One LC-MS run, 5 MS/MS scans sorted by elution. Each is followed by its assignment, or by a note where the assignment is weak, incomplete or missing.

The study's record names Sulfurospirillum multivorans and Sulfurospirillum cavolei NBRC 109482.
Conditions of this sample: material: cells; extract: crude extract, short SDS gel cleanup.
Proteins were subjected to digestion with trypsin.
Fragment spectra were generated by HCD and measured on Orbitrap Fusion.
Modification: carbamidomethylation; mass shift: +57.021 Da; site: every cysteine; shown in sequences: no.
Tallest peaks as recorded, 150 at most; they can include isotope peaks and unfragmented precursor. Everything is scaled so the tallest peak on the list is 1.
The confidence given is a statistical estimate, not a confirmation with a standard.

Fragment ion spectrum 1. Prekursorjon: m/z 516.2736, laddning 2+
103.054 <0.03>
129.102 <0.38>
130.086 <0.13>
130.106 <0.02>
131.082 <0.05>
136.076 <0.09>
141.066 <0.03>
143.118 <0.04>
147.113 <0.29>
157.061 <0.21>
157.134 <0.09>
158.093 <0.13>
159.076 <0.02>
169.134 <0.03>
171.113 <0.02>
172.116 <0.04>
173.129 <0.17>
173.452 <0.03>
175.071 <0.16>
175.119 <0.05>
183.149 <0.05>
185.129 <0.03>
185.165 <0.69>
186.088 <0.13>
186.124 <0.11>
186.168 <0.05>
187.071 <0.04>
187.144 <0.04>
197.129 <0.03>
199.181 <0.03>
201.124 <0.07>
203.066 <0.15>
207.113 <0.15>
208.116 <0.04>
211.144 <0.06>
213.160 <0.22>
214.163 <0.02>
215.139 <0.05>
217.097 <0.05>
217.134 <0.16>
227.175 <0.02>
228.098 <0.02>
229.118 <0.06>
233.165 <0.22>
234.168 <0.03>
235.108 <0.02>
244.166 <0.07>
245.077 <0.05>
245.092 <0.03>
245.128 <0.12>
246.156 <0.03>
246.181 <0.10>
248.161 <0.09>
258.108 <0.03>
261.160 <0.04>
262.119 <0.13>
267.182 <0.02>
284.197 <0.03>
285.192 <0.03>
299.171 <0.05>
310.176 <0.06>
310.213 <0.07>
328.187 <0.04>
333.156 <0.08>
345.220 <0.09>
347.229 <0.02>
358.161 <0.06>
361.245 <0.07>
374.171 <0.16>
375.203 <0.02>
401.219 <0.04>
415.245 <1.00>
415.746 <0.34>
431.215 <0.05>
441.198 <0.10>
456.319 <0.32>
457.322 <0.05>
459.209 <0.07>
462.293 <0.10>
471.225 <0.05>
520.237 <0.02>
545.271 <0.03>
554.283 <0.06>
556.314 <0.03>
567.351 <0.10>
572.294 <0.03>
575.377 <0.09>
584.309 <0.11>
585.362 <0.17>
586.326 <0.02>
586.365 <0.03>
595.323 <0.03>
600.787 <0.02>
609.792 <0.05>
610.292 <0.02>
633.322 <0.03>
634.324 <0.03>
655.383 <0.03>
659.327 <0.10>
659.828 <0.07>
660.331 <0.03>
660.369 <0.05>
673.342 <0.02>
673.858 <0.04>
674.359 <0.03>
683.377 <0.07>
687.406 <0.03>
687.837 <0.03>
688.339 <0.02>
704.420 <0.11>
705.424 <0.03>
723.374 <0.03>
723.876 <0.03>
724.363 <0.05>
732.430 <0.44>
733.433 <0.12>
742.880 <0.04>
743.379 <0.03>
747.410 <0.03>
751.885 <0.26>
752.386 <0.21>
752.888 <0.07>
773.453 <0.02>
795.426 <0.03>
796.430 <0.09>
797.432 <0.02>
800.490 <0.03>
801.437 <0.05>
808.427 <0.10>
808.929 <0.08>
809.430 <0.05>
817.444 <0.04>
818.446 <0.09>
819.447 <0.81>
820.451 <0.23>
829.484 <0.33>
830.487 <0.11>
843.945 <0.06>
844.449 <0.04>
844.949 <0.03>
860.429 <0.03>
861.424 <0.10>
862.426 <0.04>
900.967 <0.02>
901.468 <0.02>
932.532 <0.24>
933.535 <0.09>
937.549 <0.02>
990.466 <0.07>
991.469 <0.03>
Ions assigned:
147.113  y1
246.181  y2
456.319  y4
585.362  y5
732.430  y6
829.484  y7
415.245  y7^2
203.066  b2
129.102  y1-H2O
130.086  y1-NH3
567.351  y5-H2O
175.071  a2
310.213  internal PIV
374.171  internal PFE
471.225  internal PFEP
584.309  internal PFEPI
683.377  internal PFEPIV
130.106  y1-H2O 13C
415.746  y7^2 13C
457.322  y4 13C
586.365  y5 13C
733.433  y6 13C
830.487  y7 13C
Plausible peptides:
  SDPFEPIVK, probability 95%
Formula: C48H74N10O15
Organism: Sulfurospirillum multivorans
Measured neutral mass: 1030.533 Da
Further peaks fit a co-eluting peptide: VLDELTLTK, charge 2, m/z 516.30; its peaks: b2 213.160, y2 248.161, b3 328.187, y3 361.245, y4 462.293, y5 575.377, y6 704.420, y7 819.447, y8 932.532

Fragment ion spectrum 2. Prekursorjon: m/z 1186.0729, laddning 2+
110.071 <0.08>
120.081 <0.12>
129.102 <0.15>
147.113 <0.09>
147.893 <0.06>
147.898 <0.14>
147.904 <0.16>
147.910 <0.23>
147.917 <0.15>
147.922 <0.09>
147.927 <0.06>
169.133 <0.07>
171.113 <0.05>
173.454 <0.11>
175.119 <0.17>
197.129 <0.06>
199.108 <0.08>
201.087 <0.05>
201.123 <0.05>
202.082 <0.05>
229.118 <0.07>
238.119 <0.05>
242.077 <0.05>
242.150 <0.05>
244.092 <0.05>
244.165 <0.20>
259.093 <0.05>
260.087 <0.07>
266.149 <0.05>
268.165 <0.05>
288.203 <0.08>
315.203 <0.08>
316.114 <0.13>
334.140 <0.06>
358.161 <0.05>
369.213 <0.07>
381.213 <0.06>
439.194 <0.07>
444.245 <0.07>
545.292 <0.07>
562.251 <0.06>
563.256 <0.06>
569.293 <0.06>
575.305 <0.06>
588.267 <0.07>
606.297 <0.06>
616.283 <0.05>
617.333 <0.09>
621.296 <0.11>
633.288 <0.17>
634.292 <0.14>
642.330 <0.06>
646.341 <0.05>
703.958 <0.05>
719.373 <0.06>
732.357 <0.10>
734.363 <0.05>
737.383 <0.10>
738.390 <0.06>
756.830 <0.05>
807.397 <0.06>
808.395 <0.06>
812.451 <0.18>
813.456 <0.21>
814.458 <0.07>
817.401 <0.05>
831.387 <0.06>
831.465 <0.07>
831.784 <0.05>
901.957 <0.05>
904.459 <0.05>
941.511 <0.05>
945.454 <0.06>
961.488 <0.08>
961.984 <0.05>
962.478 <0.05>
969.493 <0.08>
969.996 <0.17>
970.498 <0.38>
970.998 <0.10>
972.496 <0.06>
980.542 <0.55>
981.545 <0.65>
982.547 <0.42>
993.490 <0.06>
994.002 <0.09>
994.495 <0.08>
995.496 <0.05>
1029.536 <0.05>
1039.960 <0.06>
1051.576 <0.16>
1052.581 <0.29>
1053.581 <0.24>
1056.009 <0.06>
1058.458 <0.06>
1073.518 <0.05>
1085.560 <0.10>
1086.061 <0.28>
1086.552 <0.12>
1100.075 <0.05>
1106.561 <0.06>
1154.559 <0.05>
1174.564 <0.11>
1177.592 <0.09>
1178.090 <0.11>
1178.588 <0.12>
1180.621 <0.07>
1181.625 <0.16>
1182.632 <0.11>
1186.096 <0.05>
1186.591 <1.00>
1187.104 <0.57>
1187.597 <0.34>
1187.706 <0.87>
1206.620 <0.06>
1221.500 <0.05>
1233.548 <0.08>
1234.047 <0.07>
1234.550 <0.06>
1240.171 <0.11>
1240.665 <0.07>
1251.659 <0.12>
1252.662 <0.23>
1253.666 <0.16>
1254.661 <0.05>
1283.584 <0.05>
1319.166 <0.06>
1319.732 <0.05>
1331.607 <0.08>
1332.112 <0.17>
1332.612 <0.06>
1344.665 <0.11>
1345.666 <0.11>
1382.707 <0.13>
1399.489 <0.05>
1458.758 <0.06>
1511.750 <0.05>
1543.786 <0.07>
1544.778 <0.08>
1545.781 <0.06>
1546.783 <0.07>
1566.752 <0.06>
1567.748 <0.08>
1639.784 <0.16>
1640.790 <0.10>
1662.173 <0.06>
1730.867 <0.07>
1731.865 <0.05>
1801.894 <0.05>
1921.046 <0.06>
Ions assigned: no assignments
Plausible peptides: unknown
Measured neutral mass: 2370.131 Da

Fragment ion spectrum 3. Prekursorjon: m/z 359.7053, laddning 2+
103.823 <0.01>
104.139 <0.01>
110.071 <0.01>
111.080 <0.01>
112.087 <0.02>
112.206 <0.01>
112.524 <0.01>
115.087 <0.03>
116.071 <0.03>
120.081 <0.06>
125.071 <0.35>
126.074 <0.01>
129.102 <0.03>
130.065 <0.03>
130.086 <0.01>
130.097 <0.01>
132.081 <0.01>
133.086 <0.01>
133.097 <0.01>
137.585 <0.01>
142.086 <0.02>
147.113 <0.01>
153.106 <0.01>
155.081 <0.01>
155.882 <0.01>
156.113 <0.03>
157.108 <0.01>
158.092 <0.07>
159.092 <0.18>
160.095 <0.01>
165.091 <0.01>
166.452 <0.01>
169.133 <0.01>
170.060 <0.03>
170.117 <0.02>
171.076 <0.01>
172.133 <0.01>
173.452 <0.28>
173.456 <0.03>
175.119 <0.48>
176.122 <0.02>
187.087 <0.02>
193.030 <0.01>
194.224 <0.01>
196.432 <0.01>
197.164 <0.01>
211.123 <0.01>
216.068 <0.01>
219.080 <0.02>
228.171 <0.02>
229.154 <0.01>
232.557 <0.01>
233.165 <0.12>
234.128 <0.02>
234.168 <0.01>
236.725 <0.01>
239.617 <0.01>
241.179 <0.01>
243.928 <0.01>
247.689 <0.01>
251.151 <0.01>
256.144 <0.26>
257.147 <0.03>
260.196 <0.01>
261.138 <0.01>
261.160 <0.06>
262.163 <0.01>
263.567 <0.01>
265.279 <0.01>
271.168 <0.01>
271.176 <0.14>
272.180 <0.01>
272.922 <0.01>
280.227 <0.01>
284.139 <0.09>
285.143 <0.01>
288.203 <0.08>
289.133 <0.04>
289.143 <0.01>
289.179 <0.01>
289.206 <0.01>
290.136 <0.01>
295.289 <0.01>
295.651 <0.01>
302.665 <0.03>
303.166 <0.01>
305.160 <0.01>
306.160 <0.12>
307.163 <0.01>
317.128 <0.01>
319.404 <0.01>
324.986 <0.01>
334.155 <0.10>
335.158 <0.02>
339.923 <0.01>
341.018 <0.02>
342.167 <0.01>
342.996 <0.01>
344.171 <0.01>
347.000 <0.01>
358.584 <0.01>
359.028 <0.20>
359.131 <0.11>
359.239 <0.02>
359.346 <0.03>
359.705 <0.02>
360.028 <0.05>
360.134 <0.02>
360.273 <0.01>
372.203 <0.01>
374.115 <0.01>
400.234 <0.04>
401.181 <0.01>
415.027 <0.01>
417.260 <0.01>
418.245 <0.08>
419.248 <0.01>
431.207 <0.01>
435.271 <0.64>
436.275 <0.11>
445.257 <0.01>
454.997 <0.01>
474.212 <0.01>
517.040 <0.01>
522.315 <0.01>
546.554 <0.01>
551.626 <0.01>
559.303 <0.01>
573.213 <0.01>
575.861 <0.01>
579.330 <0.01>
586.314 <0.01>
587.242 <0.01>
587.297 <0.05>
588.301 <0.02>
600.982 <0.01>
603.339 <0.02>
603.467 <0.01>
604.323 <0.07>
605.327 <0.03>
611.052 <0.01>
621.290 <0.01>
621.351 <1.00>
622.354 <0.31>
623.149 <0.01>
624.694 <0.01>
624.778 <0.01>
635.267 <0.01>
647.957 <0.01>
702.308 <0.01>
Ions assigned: no assignments
Plausible peptides: unknown
Measured neutral mass: 717.396 Da

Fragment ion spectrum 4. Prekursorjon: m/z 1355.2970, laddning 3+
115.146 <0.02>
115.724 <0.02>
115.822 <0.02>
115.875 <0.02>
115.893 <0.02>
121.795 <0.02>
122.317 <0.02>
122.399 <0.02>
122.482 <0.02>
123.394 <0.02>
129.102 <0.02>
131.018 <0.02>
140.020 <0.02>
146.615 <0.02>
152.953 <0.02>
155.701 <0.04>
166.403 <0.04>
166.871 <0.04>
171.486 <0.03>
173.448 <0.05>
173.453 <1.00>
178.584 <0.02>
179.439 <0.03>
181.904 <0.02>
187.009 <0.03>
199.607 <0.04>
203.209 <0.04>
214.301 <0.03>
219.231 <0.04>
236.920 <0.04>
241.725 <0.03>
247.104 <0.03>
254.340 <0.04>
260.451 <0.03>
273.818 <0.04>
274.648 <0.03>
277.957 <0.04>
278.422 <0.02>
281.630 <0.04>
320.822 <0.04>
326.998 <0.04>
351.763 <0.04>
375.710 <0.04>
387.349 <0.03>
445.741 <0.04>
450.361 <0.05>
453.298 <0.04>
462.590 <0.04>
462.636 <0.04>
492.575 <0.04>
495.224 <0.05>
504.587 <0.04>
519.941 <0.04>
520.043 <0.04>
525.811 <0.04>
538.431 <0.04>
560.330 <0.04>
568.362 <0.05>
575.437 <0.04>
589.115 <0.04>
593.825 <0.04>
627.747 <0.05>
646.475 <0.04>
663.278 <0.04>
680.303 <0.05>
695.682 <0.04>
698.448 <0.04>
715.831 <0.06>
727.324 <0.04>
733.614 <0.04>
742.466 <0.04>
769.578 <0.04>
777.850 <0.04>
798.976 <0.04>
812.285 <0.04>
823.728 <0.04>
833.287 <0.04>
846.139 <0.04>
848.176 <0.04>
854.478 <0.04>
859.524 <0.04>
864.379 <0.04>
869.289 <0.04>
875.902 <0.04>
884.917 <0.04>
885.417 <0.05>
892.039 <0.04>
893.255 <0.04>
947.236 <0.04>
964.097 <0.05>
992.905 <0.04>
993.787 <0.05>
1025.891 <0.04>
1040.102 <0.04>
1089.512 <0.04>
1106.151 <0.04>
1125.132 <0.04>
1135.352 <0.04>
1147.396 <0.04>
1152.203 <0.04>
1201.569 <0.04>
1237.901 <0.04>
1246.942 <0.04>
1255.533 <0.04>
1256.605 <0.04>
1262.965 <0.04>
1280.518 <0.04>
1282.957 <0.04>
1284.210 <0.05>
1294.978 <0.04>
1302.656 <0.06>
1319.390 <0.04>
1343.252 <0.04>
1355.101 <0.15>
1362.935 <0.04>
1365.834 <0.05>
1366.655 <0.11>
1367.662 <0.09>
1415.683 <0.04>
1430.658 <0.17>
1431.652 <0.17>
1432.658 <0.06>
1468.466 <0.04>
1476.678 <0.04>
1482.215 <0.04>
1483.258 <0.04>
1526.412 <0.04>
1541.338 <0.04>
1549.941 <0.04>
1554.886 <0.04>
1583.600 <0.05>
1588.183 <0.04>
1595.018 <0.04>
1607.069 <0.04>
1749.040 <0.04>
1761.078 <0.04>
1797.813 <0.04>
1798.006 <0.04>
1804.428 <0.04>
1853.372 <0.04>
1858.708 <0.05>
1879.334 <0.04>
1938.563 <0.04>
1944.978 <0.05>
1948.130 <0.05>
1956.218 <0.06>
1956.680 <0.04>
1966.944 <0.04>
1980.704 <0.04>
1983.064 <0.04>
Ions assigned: no assignments
Plausible peptides: unassigned
Measured neutral mass: 4062.869 Da

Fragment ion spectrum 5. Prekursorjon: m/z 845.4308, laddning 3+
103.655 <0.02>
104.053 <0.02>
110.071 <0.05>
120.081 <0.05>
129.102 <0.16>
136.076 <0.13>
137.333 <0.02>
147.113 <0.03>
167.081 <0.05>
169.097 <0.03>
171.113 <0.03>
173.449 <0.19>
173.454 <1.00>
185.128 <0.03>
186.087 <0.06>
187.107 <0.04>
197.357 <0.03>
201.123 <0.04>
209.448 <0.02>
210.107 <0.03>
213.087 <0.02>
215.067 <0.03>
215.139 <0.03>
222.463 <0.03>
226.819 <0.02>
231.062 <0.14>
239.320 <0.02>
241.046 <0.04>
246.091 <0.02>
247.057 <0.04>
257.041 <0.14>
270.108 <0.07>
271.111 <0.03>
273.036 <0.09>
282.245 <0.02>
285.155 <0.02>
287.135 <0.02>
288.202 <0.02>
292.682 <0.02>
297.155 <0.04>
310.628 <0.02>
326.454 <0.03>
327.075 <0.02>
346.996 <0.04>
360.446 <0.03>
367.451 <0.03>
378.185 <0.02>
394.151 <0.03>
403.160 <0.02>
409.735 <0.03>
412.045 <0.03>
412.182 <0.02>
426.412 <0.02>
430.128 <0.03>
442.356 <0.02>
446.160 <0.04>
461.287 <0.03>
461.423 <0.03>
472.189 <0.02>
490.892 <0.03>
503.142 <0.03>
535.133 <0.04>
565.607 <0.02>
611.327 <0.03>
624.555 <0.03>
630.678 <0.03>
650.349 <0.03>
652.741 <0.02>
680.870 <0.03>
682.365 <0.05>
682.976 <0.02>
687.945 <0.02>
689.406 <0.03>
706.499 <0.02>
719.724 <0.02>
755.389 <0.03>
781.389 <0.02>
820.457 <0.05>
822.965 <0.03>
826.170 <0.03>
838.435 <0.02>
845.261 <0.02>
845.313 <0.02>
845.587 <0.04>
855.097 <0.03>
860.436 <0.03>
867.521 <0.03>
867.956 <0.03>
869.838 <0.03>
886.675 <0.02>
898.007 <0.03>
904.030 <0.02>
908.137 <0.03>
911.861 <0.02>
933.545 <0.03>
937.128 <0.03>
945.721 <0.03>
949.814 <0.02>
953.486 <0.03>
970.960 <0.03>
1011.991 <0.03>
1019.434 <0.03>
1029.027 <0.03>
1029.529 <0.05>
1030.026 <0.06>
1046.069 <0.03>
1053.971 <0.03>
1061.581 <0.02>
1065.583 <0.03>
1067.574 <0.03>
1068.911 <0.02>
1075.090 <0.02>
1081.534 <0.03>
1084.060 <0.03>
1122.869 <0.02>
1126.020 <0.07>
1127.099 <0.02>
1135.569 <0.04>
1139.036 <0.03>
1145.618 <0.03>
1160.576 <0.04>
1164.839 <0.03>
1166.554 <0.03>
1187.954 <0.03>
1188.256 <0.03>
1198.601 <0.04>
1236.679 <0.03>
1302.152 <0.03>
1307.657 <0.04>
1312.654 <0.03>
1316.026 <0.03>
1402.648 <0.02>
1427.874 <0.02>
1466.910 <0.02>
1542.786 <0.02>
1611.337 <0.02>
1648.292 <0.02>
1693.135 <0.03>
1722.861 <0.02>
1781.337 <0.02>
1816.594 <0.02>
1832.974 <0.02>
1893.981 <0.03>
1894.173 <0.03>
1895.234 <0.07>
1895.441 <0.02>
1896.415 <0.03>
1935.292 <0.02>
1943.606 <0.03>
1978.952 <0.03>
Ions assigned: no assignments
Plausible peptides: no confident match
Measured neutral mass: 2533.271 Da